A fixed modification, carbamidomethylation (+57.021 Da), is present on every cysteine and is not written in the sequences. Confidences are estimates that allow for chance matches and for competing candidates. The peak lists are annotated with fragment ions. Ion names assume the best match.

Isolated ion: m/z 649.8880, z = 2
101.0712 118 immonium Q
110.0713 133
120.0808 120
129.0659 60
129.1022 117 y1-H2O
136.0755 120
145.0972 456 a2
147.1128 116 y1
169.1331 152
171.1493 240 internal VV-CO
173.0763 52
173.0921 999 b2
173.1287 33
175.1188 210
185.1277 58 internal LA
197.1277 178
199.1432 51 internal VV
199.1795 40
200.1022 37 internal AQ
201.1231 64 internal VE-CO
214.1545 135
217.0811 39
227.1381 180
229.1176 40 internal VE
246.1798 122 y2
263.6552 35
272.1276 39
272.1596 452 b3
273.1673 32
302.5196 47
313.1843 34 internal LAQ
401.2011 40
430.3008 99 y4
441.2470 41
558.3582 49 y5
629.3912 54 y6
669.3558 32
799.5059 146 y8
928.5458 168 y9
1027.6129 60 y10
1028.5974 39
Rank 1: TAVVEGLAQAIVK
ID confidence: 99%
Mods: none | Molecular formula: C58H103N15O18 | Calculated mass: 1297.7606 Da | Matched intensity: 66% | Cleavages seen: 9 of 12 | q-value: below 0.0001 | Precursor neutral mass: 1297.761 Da | Residues the ladder does not order: T1-A2, G6-L7, A10-I11

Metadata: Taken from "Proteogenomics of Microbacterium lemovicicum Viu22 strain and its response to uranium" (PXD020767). The sample comes from Microbacterium sp. LEw-1055. Conditions of this sample: strain: Viu22. The digest was prepared with trypsin. MS/MS acquired on Q Exactive HF.